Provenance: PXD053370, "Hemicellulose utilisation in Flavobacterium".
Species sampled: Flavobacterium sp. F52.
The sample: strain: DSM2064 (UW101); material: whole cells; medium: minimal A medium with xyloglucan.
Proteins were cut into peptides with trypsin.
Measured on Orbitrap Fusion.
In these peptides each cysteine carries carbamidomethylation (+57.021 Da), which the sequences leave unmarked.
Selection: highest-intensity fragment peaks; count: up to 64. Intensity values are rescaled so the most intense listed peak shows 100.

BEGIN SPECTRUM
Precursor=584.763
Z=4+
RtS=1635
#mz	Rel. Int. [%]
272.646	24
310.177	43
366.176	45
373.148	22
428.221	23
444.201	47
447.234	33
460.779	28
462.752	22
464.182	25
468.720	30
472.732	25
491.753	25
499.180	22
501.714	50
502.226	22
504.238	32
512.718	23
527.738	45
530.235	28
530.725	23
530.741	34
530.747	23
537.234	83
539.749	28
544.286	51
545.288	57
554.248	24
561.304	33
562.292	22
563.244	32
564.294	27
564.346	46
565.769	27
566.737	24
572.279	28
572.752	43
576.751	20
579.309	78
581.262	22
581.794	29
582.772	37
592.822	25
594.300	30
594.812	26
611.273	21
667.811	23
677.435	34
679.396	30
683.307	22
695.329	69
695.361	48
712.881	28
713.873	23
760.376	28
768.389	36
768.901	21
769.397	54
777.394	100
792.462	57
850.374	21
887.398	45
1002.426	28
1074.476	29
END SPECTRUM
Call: DLHFKDYSWAADGGDNPHYK (confidence 90%)
PTMs: none | Precursor neutral mass: 2335.023 Da
Matched peaks: 537.234 (y10^2), 544.286 (y4), 501.714 (y9^2), 444.201 (y8^2), 366.176 (b3), 887.398 (y8), 527.738 (y18^4), 310.177 (y2), 572.752 (y11^2), 447.234 (y3), 1002.426 (y9), 272.646 (y4^2), 667.811 (b11^2)